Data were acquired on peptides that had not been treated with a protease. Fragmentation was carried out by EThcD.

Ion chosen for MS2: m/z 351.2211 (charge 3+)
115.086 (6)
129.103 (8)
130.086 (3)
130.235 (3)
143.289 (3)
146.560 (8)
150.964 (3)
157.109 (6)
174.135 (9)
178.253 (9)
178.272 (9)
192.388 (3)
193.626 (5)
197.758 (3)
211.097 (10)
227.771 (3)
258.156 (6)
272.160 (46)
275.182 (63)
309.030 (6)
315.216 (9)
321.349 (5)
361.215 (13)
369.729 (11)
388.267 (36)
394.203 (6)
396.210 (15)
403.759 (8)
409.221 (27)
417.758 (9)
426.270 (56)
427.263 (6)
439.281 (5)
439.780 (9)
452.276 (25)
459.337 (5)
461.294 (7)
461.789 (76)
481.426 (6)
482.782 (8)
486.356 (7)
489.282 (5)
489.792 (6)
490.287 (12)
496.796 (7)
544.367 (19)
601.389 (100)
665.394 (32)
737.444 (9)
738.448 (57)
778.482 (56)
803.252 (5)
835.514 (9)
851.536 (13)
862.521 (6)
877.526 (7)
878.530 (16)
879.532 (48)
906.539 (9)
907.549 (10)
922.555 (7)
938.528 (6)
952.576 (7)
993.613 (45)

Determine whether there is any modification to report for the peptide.
No, none to report.

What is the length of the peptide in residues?
Residue count: 9.

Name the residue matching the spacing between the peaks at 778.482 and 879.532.
Peak-to-peak difference 101.050; matches threonine (T), residue mass 101.048.

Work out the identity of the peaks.
z3 at 315.22; z4 at 452.28; z6 at 665.39; z7 at 778.48; z8 at 879.53; b2 at 258.16; b6++ at 361.22; b7++ at 417.76; c1 at 174.14; c2 at 275.18; c3 at 388.27; c4 at 544.37; c5 at 601.39; c6 at 738.45; c6++ at 369.73; c7 at 851.54; c7++ at 426.27; c8++ at 461.79; y1-H2O at 129.10; y1-NH3 at 130.09; y8-NH3 at 878.53; c6-H at 737.44

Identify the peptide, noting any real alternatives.
RTLRGHLAK (0.99)